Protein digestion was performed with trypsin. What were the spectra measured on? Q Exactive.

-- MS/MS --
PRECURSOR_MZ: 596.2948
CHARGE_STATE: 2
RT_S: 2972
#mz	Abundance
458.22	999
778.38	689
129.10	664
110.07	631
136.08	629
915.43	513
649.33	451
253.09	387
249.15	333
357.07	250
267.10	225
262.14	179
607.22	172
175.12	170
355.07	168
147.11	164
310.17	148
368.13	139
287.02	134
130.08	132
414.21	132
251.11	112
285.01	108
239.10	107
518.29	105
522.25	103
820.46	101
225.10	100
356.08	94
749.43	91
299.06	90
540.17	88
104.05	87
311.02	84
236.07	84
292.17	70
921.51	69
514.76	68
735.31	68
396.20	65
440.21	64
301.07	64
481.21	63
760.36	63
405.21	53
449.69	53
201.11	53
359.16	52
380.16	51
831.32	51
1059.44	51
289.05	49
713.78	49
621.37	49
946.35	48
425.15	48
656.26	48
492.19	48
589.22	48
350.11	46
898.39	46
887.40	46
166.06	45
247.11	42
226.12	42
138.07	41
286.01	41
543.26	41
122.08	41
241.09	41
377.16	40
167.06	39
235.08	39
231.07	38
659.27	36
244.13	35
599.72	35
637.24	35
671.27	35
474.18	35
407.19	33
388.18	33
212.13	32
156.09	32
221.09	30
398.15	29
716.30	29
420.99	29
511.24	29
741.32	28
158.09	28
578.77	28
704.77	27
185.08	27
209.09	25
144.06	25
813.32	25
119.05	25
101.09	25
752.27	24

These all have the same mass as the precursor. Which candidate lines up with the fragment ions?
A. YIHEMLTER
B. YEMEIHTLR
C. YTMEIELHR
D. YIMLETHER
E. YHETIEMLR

A, which is YIHEMLTER. Ion types: b and y; matched: 9 for A, 2 for B, 2 for C, 4 for D and 2 for E.

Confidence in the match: 0.99
Fragment matches:
175.12 → y1
405.21 → y3
518.29 → y4
649.33 → y5
778.38 → y6
915.43 → y7
458.22 → y7++
514.76 → y8++
414.21 → b3
388.18 → y3-NH3
760.36 → y6-H2O
396.20 → b3-H2O
398.15 → HEM internal
511.24 → IHEM internal
104.05 → immonium M
110.07 → immonium H
136.08 → immonium Y